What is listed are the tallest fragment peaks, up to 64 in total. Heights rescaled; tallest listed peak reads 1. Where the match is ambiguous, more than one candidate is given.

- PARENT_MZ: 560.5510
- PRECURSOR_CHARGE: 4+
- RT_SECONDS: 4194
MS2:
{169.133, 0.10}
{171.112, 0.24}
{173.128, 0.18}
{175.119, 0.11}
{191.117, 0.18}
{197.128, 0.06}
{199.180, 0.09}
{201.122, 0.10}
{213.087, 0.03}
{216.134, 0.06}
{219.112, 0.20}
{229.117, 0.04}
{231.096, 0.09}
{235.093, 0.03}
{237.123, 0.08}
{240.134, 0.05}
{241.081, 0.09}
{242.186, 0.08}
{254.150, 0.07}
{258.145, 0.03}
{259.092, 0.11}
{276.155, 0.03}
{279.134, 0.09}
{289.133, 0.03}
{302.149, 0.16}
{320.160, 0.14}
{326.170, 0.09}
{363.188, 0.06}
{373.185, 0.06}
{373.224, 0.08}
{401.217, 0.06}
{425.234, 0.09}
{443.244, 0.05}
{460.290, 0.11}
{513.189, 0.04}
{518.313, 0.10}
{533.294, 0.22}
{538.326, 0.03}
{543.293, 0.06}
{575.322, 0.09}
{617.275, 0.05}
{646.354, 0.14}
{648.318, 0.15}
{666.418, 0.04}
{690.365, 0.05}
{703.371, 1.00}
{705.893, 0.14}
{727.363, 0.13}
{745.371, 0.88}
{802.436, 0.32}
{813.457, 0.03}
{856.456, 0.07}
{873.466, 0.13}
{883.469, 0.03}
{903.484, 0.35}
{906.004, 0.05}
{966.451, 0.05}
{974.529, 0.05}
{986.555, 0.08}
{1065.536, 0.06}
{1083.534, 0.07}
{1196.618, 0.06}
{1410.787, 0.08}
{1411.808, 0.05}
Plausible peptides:
1. AVEEANSKPVEVIKPN(+0.98)GLSEK	secure, 99%
Formula: C97H163N25O35
Theoretical neutral mass: 2238.1743 Da
Error: +0.2 ppm
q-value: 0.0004
From protein: Endoplasmic reticulum transmembrane helix translocase (SPF1, P39986)
Location: 909-929
Order taken from the database: A1-V2, A5-N6, S7-K8, P9-V12, G17-L18, E20-K21
Fragment assignments: 171.112 (b2); 258.145 (y2-18); 276.155 (y2); 326.170 (int(PVE)); 363.188 (y3); 373.185 (y7^2); 401.217 (int(ANSK)); 533.294 (y5); 538.326 (int(PVEVI)); 648.318 (y6); 666.418 (int(PVEVIK)); 690.365 (y19^3); 705.893 (y13^2); 727.363 (y7-18); 745.371 (y7); 813.457 (y15^2); 873.466 (y8); 906.004 (y17^2); 986.555 (y9); 1410.787 (y13)

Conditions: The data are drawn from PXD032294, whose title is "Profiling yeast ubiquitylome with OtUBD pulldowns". Sample species: Saccharomyces cerevisiae. Conditions of this sample: material: whole cell lysate, affinity pulldown eluate; medium: YPD; time: mid-exponential phase. The protease used was trypsin. Source instrument: Q Exactive.